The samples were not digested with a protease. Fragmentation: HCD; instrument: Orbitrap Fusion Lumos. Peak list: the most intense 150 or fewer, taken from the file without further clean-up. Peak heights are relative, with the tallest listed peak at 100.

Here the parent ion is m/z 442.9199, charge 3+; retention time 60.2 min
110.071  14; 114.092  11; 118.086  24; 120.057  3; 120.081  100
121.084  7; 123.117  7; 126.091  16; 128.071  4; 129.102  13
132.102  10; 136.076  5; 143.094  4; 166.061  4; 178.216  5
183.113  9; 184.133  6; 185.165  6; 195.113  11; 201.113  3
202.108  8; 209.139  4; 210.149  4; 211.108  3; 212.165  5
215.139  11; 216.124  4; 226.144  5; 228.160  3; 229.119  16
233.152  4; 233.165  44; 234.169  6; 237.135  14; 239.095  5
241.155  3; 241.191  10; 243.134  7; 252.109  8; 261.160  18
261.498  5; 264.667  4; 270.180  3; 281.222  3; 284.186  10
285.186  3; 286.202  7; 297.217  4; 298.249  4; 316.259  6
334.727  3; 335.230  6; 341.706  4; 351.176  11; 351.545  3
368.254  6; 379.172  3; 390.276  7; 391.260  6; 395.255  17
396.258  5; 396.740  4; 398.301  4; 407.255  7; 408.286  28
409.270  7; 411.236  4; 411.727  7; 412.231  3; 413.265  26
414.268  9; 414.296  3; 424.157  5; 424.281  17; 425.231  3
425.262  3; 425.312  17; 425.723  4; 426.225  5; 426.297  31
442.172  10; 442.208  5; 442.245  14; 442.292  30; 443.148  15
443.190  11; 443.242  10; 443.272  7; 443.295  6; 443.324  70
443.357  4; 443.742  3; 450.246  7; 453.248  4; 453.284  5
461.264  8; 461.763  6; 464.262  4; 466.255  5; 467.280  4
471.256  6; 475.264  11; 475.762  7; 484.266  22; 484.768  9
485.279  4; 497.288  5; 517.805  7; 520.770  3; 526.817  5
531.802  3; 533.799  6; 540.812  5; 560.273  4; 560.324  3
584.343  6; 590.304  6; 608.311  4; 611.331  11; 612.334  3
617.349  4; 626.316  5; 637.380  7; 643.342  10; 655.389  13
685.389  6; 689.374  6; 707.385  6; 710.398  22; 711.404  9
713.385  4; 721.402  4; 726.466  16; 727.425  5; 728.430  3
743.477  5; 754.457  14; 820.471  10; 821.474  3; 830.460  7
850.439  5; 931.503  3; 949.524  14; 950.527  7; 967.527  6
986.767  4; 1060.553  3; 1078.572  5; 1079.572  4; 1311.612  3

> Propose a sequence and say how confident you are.
1. FLVHNVKELEV - firm, 99%

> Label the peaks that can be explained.
118.09,y(1)
617.35,y(5)
830.46,y(7)
533.80,y(9)(2+)
261.16,b(2)
497.29,b(4)
611.33,b(5)
710.40,b(6)
967.53,b(8)
484.27,b(8)(2+)
540.81,b(9)(2+)
229.12,y(2)-H2O
411.24,b(7)-NH3(2+)
949.52,b(8)-H2O
475.26,b(8)-H2O(2+)
531.80,b(9)-H2O(2+)
233.17,a(2)
351.18,VHN internal
450.25,VHNV internal
464.26,LVHN internal
471.26,NVKE internal
110.07,imm H
120.08,imm F
121.08,imm F isotope
234.17,a(2) isotope
475.76,b(8)-H2O(2+) isotope
484.77,b(8)(2+) isotope
612.33,b(5) isotope
711.40,b(6) isotope
950.53,b(8)-H2O isotope

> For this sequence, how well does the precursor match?
Expected m/z 442.9187; deviation +2.7 ppm.

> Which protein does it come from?
Large ribosomal subunit protein eL32 (RPL32, P62910), residues 77 to 87.